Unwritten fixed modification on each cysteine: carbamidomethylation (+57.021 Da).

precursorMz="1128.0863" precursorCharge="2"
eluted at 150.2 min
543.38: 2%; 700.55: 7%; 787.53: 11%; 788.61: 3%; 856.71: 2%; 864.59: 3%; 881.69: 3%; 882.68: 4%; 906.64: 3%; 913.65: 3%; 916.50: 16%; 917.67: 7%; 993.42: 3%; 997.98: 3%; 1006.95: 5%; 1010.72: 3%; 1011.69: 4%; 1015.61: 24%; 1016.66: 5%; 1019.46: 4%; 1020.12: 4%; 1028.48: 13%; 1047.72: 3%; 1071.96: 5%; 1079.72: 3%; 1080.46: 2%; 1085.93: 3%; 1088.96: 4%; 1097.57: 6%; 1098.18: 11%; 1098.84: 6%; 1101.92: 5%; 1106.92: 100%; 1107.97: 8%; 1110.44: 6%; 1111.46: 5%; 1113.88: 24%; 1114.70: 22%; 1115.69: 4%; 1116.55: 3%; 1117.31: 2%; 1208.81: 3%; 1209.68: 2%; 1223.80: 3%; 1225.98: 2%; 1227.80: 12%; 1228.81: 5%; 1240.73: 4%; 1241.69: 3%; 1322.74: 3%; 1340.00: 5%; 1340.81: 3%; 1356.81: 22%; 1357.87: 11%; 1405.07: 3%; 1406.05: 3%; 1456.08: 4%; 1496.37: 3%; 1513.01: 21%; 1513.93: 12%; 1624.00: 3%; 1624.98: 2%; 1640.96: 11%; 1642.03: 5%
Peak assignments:
y6	700.55
y7 +S	787.53
y8 +E	916.50
y9 +V	1015.61
y10 +V	1114.70
y11 +I	1227.80
y12 +E	1356.81
y14 +GV	1513.01
y15 +Q	1640.96
y17 2+ +GK	913.65
b9	1028.48
b11 +IV	1240.73
y10-NH3	1097.57
y15-NH3	1624.00
b8-H2O	881.69
b8-NH3	882.68
b9-H2O	1010.72
b9-NH3	1011.69
b11-NH3	1223.80
b12-NH3	1322.74
y7 isotope	788.61
y8 isotope	917.67
y9 isotope	1016.66
y10 isotope	1115.69
y11 isotope	1228.81
b11 isotope	1241.69
y12 isotope	1357.87
y14 isotope	1513.93
y15-NH3 isotope	1624.98
y15 isotope	1642.03
Proposed peptides:
- [Carbamyl]-LSWGKQGVEIVVESTGFFTK [65%]
- LSWGK[Carbamyl]QGVEIVVESTGFFTK [20%]
The doubt is over which residue is modified.
Protein match: Glyceraldehyde-3-phosphate dehydrogenase 1 (gapA, P09124)
Precursor neutral mass: 2254.158 Da

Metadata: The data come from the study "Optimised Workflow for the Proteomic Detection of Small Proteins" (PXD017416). Organism(s): Bacillus subtilis subsp. subtilis str. 168. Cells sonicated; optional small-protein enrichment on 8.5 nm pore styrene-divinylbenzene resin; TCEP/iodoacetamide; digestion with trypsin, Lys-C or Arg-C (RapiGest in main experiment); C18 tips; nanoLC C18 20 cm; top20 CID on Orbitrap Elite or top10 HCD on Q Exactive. Conditions of this sample: strain: 168 trp+; material: cells; extract: Lys-C digest; method: LTQ Orbitrap Elite, CID. Enzymatic digestion was performed using trypsin. Acquired with CID fragmentation. Fragments were measured at unit resolution, so match them within 0.5 m/z.